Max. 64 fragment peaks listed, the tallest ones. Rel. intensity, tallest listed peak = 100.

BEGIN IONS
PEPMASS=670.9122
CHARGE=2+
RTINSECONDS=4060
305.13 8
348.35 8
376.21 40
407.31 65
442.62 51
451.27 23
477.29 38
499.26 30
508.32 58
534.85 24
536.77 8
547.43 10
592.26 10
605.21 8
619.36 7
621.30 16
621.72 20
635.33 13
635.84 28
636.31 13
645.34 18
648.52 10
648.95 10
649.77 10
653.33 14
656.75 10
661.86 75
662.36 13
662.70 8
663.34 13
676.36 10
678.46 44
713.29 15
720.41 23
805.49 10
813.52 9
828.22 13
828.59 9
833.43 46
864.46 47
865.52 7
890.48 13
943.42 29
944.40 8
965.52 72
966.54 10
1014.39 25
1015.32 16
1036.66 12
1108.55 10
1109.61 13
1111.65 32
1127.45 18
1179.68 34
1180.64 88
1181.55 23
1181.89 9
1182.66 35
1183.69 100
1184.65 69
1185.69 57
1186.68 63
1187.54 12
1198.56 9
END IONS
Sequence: [TMTpro]-ATWGLGK[TMTpro]
Confidence: very high
Mods: a TMTpro tag on the N-terminus and a TMTpro tag on K7; Calculated mass: 1339.8109 Da; Precursor error: -0.8 ppm; Backbone bonds with an ion: 6 of 6; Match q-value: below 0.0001
Peak labels:
- a1, 348.35
- b1, 376.21
- y1, 451.27
- b2, 477.29
- y2, 508.32
- y3, 621.30
- a3, 635.33
- b3-H2O, 645.34
- precursor-H2O++, 661.86
- b3, 663.34
- y4, 678.46
- b4, 720.41
- a5, 805.49
- b5, 833.43
- y5, 864.46
- y5 isotope, 865.52
- b6, 890.48
- y6, 965.52
- y6 isotope, 966.54

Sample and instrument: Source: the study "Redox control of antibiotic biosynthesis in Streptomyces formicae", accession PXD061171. Species: Streptomyces formicae. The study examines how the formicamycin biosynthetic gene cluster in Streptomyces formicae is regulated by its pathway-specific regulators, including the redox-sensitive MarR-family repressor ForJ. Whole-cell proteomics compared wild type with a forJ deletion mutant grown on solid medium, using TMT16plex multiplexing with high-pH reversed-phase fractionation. Experimental condition: material: whole-cell biomass; medium: SFM agar; time: 5 days growth. Protein cleavage by trypsin. Instrument: Orbitrap Eclipse, CID. Fragments were measured at unit resolution, so match them within 0.5 m/z.